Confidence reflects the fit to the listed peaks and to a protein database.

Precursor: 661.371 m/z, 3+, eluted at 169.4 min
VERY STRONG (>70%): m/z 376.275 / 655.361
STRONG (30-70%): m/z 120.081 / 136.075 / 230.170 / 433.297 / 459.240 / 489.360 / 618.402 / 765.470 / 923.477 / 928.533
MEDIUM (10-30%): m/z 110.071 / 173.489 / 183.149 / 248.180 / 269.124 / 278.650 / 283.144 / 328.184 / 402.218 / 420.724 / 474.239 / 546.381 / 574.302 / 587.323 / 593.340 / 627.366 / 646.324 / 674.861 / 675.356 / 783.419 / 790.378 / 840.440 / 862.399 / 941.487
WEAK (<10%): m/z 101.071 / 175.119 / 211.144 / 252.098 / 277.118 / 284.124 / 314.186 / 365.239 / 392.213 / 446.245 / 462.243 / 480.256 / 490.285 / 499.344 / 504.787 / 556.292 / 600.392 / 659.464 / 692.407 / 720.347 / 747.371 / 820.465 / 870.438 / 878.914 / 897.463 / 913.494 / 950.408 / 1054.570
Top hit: [+229.1629]-GDGPVQGTIYFELK[+229.1629]
Match confidence: 99%
Modifications: a TMT 6/10/11-plex tag on the N-terminus and a TMT 6/10/11-plex tag on K14
Chemical formula: C86[13C]8H146N18[15N]2O26
Monoisotopic mass: 1981.0926 Da
Intensity explained: 59%
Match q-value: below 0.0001
Protein: Superoxide dismutase [Cu-Zn] (SOD1, P04178)
Position in protein: 11-24
Protein's organism: Sus scrofa
Order not shown by the fragments: G1-D2
Assignments:
m/z 101.07: imm Q
m/z 120.08: imm F
m/z 136.08: imm Y
m/z 230.17: intact tag
m/z 277.12: int. FE
m/z 376.28: y1
m/z 402.22: b2
m/z 459.24: b3
m/z 489.36: y2
m/z 556.29: b4
m/z 600.39: y3-18
m/z 618.40: y3
m/z 627.37: a5
m/z 655.36: b5
m/z 765.47: y4
m/z 783.42: b6
m/z 840.44: b7
m/z 913.49: a8
m/z 923.48: b8-18
m/z 928.53: y5
m/z 941.49: b8
m/z 1054.57: b9

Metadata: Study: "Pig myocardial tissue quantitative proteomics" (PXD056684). The sample originates from Sus scrofa domesticus. Recorded for this sample: strain: Large White; material: myocardial tissue. The proteins had been digested by trypsin. Fragmentation was carried out by HCD, with Orbitrap Fusion as the instrument.